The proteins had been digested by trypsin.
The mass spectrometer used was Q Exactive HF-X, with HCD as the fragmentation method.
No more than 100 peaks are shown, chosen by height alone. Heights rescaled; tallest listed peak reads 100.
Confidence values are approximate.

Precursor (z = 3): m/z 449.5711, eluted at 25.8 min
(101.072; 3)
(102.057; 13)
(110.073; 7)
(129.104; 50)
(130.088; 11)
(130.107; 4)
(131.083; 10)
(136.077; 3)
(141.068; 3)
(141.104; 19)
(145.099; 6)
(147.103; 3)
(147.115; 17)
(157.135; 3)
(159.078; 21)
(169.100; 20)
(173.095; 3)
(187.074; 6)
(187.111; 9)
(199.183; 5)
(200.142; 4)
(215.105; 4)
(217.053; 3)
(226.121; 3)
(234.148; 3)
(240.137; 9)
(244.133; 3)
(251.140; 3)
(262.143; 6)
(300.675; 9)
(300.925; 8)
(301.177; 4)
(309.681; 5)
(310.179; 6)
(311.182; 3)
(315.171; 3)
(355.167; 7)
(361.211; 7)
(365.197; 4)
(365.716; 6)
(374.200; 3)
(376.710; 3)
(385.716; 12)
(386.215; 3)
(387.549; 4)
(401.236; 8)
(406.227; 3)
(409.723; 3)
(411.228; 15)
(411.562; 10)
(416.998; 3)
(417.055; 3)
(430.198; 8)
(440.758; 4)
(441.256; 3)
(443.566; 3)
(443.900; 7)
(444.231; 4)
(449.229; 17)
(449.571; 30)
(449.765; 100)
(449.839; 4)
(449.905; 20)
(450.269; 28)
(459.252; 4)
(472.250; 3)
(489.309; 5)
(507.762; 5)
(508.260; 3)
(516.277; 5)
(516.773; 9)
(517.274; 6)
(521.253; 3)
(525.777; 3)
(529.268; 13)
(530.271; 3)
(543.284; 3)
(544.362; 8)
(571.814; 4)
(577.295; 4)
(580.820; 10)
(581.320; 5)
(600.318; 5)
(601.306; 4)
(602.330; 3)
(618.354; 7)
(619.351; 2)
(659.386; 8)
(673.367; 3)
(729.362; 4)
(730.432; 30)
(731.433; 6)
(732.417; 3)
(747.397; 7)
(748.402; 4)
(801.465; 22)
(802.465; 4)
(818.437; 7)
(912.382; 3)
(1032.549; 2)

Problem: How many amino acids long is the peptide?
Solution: 12 residues in total.

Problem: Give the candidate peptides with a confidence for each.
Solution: DAKDVAEEKVDK
Conf.: confident

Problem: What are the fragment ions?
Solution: 102.057 imm(E), 129.104 y_1-18, 130.088 y_1-17, 130.107 y_1-18 isotope, 147.115 y_1, 159.078 a_2, 187.074 b_2, 244.133 y_2-18, 262.143 y_2, 300.675 y_5-18^2+, 301.177 y_5-18^2+ isotope, 309.681 y_5^2+, 315.171 b_3, 361.211 y_3, 365.197 y_6-18^2+, 374.200 y_6^2+, 387.549 y_10^3+, 409.723 y_7^2+, 411.228 y_11^3+, 411.562 y_11^3+ isotope, 430.198 b_4, 443.566 precursor-18^3+, 449.571 precursor^3+, 449.905 precursor^3+ isotope, 459.252 y_8^2+, 489.309 y_4, 507.762 y_9-18^2+, 508.260 y_9-18^2+ isotope, 516.773 y_9^2+, 517.274 y_9^2+ isotope, 529.268 b_5, 530.271 b_5 isotope, 543.284 b_10^2+, 571.814 y_10-18^2+, 580.820 y_10^2+, 581.320 y_10^2+ isotope, 618.354 y_5, 747.397 y_6, 748.402 y_6 isotope, 818.437 y_7